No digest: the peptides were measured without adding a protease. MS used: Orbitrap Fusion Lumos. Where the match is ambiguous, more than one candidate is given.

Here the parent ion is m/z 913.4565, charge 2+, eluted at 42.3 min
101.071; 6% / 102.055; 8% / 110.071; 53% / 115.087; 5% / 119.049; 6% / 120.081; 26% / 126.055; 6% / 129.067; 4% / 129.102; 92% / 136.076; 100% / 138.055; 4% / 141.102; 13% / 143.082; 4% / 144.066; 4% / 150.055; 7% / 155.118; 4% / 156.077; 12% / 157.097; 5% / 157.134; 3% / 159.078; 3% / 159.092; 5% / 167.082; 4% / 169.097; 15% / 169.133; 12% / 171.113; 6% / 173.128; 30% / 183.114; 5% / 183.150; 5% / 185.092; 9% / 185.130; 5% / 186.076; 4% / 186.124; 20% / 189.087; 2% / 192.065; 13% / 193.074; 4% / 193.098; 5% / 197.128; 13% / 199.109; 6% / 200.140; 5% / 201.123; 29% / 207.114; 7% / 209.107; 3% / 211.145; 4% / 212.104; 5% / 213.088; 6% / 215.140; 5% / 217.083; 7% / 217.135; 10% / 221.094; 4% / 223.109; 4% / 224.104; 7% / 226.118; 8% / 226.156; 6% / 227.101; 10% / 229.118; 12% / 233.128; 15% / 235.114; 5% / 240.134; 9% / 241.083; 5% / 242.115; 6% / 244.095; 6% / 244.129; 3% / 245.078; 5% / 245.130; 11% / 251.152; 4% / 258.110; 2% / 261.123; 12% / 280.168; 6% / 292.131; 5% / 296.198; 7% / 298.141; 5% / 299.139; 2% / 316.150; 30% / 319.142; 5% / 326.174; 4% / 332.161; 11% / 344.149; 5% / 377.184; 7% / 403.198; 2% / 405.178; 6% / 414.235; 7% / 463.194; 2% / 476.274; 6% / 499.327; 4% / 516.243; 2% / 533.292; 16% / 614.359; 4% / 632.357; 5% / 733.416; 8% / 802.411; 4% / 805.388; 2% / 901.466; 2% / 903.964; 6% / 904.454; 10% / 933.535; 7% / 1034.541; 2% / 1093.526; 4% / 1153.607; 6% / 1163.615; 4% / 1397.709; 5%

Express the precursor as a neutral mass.
Take the m/z, subtract 1.00728, multiply what remains by 2, and you get 1824.898 Da.

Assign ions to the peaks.
y4 (476.27); y5 +G (533.29); y6 +V (632.36); y7 +T (733.42); y9 +SL (933.54); y11 +GY (1153.61); b2 +SL (201.12); b3 +D (316.15); b10 (1093.53); y1-H2O (102.06); y2-H2O (217.08); y6-H2O (614.36); b2-H2O (183.11); b3-H2O (298.14); a2 (173.13); precursor-H2O²⁺ (904.45); internal GKLD (414.24); imm(Y) (136.08)

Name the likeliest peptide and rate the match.
SLDLDEGYSLTVGKLDT (99%)